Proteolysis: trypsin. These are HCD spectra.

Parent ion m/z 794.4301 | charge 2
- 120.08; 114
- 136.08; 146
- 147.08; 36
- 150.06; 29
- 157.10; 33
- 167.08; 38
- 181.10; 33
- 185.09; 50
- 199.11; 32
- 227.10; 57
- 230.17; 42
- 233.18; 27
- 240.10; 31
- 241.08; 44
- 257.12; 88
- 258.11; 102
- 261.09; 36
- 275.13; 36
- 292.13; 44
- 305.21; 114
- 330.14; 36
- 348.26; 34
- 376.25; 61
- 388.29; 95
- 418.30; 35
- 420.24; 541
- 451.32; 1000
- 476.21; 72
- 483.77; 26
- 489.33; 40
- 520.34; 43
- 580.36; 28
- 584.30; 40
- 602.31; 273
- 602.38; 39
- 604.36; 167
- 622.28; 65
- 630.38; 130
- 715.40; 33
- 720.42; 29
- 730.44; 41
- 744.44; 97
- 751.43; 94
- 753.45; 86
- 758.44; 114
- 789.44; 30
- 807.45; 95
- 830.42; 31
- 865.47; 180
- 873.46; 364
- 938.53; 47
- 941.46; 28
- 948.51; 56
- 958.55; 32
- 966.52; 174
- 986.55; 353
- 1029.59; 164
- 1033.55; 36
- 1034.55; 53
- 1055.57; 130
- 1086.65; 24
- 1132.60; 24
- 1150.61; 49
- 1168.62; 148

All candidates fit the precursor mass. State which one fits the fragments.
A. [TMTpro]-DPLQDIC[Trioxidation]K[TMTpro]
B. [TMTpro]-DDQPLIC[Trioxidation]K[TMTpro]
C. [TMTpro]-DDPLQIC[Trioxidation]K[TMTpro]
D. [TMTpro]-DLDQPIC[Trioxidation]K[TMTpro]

The answer is A. Counting the matched b and y ions gives 10 for A, 7 for B, 7 for C and 7 for D.

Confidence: probable
What each peak is: 451.32 [y1], 602.31 [y2], 715.40 [y3], 830.42 [y4], 1168.62 [y7], 420.24 [b1], 630.38 [b3], 758.44 [b4], 873.46 [b5], 986.55 [b6], 584.30 [y2-H2O], 941.46 [y5-NH3], 1150.61 [y7-H2O], 730.44 [a4], 958.55 [a6], 305.21 [intact tag]